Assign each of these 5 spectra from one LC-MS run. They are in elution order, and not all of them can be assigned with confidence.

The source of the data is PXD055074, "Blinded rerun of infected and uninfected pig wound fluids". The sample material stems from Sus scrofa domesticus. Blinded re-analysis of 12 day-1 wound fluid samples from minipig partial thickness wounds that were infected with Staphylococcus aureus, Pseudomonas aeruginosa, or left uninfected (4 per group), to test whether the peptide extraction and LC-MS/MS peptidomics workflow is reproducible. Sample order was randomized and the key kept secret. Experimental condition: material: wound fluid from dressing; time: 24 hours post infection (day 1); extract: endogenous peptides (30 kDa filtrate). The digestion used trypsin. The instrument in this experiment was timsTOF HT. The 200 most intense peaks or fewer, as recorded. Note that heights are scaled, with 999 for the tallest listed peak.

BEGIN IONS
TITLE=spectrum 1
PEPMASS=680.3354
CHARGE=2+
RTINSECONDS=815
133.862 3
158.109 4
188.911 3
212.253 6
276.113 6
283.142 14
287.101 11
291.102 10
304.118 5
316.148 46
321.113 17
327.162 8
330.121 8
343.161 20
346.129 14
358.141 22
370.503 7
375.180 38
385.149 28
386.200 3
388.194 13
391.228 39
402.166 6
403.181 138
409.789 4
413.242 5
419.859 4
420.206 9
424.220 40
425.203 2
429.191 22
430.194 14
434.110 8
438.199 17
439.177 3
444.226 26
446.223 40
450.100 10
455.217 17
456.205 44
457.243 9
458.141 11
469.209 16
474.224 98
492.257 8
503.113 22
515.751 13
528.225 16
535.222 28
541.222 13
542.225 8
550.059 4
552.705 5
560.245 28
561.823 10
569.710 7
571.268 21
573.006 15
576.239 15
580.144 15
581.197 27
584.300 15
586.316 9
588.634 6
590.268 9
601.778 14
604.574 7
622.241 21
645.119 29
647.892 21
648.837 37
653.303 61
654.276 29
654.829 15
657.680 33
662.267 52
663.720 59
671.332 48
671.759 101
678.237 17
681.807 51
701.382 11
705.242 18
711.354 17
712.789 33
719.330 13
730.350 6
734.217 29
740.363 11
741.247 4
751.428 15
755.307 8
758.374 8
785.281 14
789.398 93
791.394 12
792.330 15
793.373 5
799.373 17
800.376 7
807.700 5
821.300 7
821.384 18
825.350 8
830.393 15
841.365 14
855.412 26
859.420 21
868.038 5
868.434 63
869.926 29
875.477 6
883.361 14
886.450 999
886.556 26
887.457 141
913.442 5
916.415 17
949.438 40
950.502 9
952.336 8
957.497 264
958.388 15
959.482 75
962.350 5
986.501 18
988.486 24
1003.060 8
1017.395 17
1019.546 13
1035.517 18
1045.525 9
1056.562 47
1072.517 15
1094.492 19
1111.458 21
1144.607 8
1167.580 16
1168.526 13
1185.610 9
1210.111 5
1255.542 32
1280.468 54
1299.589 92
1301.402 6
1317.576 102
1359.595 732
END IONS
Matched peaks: b_3 = 304.118, int(SEV) = 316.148, y_7-H2O++ = 386.200, b_4 = 403.181, int(PPET) = 425.203, a_5 = 446.223, b_5-H2O = 456.205, b_5 = 474.224, b_6 = 571.268, y_11-H2O++ = 584.300, precursor-H2O++ = 671.332, y_7 = 789.398, y_8-H2O = 868.434, y_8 = 886.450, y_8 isotope = 887.457, y_9 = 957.497, y_10 = 1056.562, y_11-H2O = 1167.580, y_11 = 1185.610
Candidate: SSEVAPPETDISK, probability 70%

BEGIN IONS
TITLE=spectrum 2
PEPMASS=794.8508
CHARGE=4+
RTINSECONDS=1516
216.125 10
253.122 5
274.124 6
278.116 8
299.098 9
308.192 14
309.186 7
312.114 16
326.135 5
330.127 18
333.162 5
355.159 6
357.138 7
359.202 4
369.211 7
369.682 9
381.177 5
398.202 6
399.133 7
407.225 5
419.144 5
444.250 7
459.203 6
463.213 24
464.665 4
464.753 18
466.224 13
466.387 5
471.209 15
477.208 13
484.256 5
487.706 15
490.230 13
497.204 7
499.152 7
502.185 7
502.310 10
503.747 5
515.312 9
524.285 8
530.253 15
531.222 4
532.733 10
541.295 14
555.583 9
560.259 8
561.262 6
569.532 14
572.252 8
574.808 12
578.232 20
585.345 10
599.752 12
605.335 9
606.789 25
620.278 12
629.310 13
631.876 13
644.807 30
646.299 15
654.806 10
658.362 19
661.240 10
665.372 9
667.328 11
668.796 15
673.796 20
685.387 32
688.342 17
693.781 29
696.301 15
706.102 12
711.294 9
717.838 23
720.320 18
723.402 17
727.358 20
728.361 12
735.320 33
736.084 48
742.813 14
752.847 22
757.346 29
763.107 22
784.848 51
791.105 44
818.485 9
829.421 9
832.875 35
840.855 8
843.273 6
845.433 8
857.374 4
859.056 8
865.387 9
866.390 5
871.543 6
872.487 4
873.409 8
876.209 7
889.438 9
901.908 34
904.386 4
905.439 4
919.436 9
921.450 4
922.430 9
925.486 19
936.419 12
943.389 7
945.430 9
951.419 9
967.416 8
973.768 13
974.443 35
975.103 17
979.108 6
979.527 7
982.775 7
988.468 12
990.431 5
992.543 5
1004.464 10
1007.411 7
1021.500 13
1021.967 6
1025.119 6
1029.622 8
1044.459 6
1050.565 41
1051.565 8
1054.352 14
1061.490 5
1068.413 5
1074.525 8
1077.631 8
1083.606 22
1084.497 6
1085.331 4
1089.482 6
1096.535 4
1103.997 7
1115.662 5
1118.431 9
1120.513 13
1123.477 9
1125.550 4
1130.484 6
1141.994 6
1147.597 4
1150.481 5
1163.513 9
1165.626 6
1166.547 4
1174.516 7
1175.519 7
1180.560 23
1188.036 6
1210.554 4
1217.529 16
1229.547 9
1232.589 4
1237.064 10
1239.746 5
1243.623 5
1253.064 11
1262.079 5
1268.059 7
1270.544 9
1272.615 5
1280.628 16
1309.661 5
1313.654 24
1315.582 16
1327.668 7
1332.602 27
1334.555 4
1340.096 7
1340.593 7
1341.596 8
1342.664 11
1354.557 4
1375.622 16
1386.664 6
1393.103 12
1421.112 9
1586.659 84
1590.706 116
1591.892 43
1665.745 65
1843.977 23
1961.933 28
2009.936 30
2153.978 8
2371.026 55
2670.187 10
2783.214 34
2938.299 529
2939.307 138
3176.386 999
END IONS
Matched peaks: b_10++ = 477.208, y_10++ = 503.747, y_5 = 530.253, y_16+++ = 555.583, y_6 = 658.362, y_14-H2O++ = 717.838, y_16++ = 832.875, y_9 = 919.436, y_10-H2O = 988.468, y_21-NH3++ = 1103.997, b_13-H2O = 1210.554, y_25++ = 1315.582, b_14 = 1375.622, y_28++ = 1421.112, y_22 = 2371.026, y_29 = 2938.299, y_29 isotope = 2939.307, precursor = 3176.386
Candidate: THPGGPGSDFAGFFHPDGPEYSSSSKISSHS, probability 70%

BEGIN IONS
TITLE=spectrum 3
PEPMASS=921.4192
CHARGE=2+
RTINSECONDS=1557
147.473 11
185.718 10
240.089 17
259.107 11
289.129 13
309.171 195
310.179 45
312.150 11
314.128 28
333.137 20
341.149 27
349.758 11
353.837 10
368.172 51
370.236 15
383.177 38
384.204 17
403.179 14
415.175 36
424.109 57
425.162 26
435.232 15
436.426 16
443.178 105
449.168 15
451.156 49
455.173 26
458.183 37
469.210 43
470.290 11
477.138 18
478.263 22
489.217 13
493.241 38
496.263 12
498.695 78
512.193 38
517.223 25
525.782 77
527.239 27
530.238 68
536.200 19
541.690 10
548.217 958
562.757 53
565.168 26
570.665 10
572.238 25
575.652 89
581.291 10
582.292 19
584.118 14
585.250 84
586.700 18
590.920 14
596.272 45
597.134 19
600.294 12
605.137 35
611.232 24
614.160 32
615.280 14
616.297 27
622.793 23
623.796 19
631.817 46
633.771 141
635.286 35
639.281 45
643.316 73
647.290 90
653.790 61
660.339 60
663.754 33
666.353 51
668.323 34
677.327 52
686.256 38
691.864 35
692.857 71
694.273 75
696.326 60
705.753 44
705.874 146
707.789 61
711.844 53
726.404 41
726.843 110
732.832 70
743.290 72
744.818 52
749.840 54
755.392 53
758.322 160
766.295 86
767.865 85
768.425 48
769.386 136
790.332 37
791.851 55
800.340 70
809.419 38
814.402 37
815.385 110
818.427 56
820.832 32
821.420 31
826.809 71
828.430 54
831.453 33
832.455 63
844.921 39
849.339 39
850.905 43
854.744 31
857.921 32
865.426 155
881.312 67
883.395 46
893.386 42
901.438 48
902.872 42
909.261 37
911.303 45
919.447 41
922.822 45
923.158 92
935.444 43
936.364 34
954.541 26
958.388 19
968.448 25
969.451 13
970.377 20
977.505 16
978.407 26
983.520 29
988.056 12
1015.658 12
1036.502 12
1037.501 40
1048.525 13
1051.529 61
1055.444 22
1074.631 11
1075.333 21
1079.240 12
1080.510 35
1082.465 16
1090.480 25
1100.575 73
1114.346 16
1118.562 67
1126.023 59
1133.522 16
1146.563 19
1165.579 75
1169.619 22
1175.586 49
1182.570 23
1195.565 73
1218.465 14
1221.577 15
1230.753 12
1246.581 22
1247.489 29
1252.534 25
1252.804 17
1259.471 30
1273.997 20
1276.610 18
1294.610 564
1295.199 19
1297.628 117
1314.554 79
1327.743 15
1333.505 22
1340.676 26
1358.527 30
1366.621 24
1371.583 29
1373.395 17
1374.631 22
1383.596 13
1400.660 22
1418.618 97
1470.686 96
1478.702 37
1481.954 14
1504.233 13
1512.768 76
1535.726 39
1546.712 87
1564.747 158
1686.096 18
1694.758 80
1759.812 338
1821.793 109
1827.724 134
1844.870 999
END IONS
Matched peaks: int(PDTE) = 443.178, y_5 = 548.217, int(PPADLS) = 581.291, y_6 = 647.290, y_7-NH3 = 758.322, b_8 = 865.426, y_10 = 1090.480, b_11 = 1195.565, b_12-H2O = 1276.610, b_12 = 1294.610, b_13-NH3 = 1374.631, y_14 = 1470.686, y_16-H2O = 1694.758
Candidate: EEIPPADLSDQVPDTES, probability 45%

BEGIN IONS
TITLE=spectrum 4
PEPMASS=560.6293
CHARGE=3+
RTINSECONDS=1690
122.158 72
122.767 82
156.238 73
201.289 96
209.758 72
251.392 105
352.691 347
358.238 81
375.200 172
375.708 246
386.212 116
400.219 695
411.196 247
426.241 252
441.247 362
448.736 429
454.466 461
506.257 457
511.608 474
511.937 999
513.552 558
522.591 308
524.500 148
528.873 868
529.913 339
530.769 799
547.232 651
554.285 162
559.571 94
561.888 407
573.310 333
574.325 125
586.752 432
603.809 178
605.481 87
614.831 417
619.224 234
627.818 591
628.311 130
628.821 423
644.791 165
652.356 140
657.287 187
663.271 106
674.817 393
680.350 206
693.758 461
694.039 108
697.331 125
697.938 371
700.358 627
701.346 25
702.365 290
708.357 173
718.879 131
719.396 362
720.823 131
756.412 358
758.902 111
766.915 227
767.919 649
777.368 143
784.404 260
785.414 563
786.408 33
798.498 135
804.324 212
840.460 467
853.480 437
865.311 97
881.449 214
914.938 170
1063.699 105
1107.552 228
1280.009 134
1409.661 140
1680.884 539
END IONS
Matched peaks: b_7++ = 400.219, y_4 = 426.241, b_8++ = 448.736, b_10++ = 554.285, y_5 = 573.310, b_11++ = 627.818, b_6 = 702.365, y_14++ = 766.915, y_7 = 784.404, y_8 = 881.449, b_10 = 1107.552
Candidate: FPGPRFPPPNFPGPR, probability 75%

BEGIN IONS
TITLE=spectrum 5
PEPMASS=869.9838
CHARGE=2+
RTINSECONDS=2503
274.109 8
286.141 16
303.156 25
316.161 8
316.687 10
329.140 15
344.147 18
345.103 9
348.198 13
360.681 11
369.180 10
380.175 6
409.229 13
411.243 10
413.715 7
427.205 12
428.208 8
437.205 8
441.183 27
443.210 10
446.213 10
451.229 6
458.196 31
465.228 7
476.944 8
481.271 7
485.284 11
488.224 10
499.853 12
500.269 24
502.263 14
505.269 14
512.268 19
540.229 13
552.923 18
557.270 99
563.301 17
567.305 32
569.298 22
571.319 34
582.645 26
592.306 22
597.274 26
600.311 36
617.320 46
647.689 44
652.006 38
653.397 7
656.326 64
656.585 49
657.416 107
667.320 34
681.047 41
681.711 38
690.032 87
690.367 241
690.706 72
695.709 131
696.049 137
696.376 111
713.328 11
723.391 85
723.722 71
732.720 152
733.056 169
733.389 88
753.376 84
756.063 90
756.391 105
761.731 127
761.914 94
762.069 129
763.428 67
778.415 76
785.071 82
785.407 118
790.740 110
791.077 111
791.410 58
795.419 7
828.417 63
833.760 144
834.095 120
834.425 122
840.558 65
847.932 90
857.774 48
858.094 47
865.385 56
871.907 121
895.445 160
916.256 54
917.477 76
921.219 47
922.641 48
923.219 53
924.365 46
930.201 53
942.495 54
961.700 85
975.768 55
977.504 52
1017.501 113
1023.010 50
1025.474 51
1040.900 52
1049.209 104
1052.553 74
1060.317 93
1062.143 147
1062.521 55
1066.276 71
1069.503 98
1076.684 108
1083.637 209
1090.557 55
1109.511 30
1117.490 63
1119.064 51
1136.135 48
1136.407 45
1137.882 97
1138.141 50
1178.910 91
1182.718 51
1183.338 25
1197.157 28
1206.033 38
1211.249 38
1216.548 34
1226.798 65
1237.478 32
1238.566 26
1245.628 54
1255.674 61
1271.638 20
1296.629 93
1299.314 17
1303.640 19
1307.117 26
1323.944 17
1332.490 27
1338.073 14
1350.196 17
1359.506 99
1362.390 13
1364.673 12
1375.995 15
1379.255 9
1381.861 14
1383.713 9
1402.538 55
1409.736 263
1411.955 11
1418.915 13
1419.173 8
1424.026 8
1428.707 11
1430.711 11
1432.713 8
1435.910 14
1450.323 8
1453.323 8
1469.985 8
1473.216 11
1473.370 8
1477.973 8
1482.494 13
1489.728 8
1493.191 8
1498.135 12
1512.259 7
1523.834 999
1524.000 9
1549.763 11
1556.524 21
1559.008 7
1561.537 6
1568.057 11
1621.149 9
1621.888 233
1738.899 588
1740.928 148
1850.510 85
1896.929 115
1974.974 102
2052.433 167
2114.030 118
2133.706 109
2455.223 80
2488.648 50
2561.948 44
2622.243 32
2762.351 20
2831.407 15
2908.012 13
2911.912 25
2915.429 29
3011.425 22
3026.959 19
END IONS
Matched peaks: b_5-NH3 = 540.229, b_6 = 656.326, b_14-H2O++ = 696.376, b_15++ = 761.914, y_15++ = 763.428, y_8 = 840.558, y_11 = 1083.637, y_12 = 1182.718, b_13 = 1296.629, b_14 = 1409.736, b_16 = 1621.888
Candidate: VNVDEVGGEALGRLLVV, probability 75%